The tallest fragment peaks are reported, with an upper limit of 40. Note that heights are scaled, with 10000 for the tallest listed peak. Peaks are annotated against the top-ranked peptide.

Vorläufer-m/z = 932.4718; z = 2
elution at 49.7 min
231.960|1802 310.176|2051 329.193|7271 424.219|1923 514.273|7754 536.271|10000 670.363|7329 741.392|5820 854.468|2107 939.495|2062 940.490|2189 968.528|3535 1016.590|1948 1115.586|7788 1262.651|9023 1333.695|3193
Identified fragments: 329.193 y3 +PGR, 514.273 y5 +GQ, 670.363 y7 +GV, 741.392 y8 +A, 854.468 y9 +L, 968.528 y10 +N, 1115.586 y11 +F, 1262.651 y12 +F, 1333.695 y13 +A
Best hit: VSDQTAFFNLAGVGQPGR
Match confidence: almost certain
Modifications: none
Molecular formula: C82H126N24O26
Monoisotopic mass: 1862.9275 Da
Precursor mass error: +0.8 ppm
Explained intensity: 71%
Backbone bonds with an ion: 9 of 17
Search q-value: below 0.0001
Protein: Phosphate ABC transporter ATPase (RAM_46180, A0A9R0P7E6)
Position in protein: 213-230
Species: Amycolatopsis mediterranei
Measured neutral mass: 1862.929 Da

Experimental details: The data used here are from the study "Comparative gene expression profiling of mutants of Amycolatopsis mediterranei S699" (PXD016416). The sample was taken from Amycolatopsis mediterranei S699. Protease: trypsin. Instrument used: Q Exactive.